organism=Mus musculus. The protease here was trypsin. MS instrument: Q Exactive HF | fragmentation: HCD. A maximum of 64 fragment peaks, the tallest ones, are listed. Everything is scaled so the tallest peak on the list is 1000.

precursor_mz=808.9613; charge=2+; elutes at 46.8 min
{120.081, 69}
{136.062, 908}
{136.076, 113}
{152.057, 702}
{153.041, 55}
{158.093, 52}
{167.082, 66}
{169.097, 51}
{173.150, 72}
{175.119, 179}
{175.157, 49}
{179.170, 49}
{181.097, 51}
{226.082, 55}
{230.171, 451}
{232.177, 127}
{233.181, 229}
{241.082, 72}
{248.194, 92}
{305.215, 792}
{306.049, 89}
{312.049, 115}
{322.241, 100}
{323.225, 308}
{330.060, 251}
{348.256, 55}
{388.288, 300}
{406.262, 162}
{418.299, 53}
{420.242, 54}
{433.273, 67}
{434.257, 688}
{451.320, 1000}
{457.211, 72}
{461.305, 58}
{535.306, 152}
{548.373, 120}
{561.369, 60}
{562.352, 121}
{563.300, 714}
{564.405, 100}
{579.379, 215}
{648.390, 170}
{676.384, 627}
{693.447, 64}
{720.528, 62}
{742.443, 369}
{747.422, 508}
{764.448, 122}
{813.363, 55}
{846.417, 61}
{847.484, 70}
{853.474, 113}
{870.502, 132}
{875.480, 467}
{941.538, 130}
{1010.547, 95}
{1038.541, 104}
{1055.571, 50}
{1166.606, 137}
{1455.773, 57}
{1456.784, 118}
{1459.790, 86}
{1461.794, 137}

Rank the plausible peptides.
[+304.2071]-EELAQYQK[+304.2071]
Probability correct: 99%

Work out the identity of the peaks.
m/z 451.32: y1
m/z 579.38: y2
m/z 742.44: y3
m/z 870.50: y4
m/z 941.54: y5
m/z 434.26: b1
m/z 563.30: b2
m/z 676.38: b3
m/z 747.42: b4
m/z 875.48: b5
m/z 1038.54: b6
m/z 1166.61: b7
m/z 561.37: y2-H2O
m/z 562.35: y2-NH3
m/z 853.47: y4-NH3
m/z 406.26: a1
m/z 535.31: a2
m/z 648.39: a3
m/z 847.48: a5
m/z 1010.55: a6
m/z 136.08: imm(Y)
m/z 305.22: tag ion

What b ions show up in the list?
b1, b2, b3, b4, b5, b6 and b7.

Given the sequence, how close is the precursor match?
Calculation gives m/z 808.9606, hence an error of +0.9 ppm.

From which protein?
Structural maintenance of chromosomes protein 3 (Smc3, Q9CW03), residues 208 to 215.

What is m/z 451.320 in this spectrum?
What appears at m/z 451.320 is y1, namely the last residue (K), charge 1+.